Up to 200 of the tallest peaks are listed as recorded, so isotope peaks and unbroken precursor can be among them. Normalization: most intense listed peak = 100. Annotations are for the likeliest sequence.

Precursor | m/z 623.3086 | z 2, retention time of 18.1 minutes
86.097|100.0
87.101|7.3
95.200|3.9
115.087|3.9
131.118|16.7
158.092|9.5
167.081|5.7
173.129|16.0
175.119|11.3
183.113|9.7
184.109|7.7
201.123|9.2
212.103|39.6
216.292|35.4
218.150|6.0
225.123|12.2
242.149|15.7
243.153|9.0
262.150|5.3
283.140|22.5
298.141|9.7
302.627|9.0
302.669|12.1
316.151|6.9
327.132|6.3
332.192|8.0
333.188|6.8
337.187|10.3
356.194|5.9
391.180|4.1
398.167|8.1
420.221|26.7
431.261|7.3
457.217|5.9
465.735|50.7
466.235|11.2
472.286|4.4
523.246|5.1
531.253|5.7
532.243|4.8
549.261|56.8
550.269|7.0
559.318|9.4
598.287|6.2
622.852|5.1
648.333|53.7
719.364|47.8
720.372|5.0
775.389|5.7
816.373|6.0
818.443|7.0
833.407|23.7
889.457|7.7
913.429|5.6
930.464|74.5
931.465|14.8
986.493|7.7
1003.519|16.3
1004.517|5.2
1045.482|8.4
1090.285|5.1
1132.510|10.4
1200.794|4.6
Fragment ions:
* 175.119 = y1 +R
* 262.150 = y2 +S
* 333.188 = y3 +A
* 420.221 = y4 +S
* 549.261 = y5 +E
* 648.333 = y6 +V
* 719.364 = y7 +A
* 833.407 = y8 +N
* 930.464 = y9 +P
* 465.735 = y9++
* 1045.482 = y10 +D
* 523.246 = y10++
* 1132.510 = y11 +S
* 201.123 = b2 +LS
* 316.151 = b3 +D
* 598.287 = b6 +PNA
* 913.429 = b9 +VES
* 158.092 = y1-NH3
* 531.253 = y5-H2O
* 532.243 = y5-NH3
* 816.373 = y8-NH3
* 457.217 = y9-NH3++
* 183.113 = b2-H2O
* 298.141 = b3-H2O
* 173.129 = a2
* 184.109 = internal PN-CO
* 212.103 = internal PN
* 283.140 = internal PNA
* 327.132 = internal DPN
* 398.167 = internal DPNA
* 86.097 = imm(L/I)
* 87.101 = imm(L/I) isotope
* 466.235 = y9++ isotope
* 550.269 = y5 isotope
* 720.372 = y7 isotope
* 931.465 = y9 isotope
Proposed peptide: LSDPNAVESASR (firm)
Mods: none
Molecular formula: C50H84N16O21
Calculated monoisotopic mass: 1244.5997 Da
Intensity explained: 74%
Backbone bonds with an ion: 11 of 11
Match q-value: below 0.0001
Taxon: Echinococcus multilocularis
Order taken from the database: none

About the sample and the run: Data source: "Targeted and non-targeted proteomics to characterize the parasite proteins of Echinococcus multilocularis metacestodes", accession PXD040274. Sample: Echinococcus multilocularis. Experimental condition: material: metacestode vesicle tissue; method: nanoLC C18, Q Exactive, data-dependent label-free. The protease here was trypsin. Fragmented by HCD.